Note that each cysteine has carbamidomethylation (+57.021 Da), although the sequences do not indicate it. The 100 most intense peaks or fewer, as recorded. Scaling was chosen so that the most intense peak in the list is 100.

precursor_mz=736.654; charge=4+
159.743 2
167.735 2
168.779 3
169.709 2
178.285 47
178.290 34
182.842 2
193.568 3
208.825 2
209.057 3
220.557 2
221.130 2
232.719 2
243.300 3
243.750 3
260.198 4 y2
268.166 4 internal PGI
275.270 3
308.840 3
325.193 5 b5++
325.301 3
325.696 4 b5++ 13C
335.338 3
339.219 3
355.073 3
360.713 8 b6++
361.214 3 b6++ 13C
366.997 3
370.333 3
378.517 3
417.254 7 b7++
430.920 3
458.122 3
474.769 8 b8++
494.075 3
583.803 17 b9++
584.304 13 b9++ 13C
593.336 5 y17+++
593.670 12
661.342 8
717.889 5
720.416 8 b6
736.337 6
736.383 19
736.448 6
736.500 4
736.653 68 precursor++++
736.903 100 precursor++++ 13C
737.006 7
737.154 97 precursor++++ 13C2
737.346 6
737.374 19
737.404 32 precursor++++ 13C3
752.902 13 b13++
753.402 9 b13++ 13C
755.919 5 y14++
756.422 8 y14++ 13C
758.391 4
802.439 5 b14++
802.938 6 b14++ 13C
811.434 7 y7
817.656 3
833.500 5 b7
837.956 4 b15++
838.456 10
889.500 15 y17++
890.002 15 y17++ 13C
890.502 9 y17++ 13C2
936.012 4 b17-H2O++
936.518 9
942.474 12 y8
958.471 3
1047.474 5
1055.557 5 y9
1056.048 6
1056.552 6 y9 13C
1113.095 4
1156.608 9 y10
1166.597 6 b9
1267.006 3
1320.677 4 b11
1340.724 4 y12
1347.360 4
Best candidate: LRHELALDW[+31.9898]PGIAVALTLMDDIAHLK (prob. 90%)
Modifications: dioxidation on W9
Chemical formula: C133H215N35O38S
Matched intensity: 65%
Bond coverage: 15 of 25
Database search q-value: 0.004
From protein: Chaperone modulatory protein CbpM (cbpM, P63265)
Location: 59-84
Organism: Escherichia coli
Observed mass: 2942.587 Da

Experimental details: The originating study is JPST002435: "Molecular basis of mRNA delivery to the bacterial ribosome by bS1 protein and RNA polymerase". The origin of the sample is Escherichia coli. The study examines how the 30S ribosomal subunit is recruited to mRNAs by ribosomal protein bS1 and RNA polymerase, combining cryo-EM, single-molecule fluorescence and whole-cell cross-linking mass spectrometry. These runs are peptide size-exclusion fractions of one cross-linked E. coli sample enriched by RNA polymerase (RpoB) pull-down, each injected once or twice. Experimental condition: fraction: peptide SEC fraction 5. Digestion protease: trypsin. MS instrument: Orbitrap Fusion Lumos | fragmentation: HCD.